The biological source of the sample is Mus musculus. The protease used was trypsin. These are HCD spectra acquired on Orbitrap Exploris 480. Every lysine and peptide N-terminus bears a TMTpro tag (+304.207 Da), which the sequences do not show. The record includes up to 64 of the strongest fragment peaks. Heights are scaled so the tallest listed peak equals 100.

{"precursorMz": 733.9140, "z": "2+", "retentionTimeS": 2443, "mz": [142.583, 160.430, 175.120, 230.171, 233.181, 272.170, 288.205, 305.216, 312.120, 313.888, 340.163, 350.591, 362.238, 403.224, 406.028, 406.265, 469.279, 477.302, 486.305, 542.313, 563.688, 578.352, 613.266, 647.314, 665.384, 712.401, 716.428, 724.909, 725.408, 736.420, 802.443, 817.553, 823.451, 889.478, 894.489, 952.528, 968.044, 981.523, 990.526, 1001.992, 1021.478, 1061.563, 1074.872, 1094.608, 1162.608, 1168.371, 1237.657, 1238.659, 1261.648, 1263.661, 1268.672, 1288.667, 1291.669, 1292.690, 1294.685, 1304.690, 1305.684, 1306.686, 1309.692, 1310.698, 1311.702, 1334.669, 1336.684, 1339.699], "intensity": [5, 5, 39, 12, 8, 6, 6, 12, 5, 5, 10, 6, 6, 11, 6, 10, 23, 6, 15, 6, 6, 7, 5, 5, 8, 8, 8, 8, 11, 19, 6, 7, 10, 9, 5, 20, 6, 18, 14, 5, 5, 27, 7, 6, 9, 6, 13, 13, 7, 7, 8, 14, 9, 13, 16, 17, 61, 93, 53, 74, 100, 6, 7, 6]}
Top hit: TATSASASPTLR 0.99
PTMs: only the fixed ones | Theoretical neutral mass: 1465.8061 Da | Precursor error: +5.0 ppm | Order not shown by the fragments: P9-T10
Peaks accounted for: 175.120 y1, 288.205 y2, 305.216 tag ion, 406.265 b1, 469.279 y4-NH3, 477.302 b2, 486.305 y4, 578.352 b3, 665.384 b4, 724.909 precursor-H2O 2+, 725.408 precursor-NH3 2+, 736.420 b5, 802.443 y8, 823.451 b6, 889.478 y9, 894.489 b7, 981.523 b8, 990.526 y10, 1061.563 y11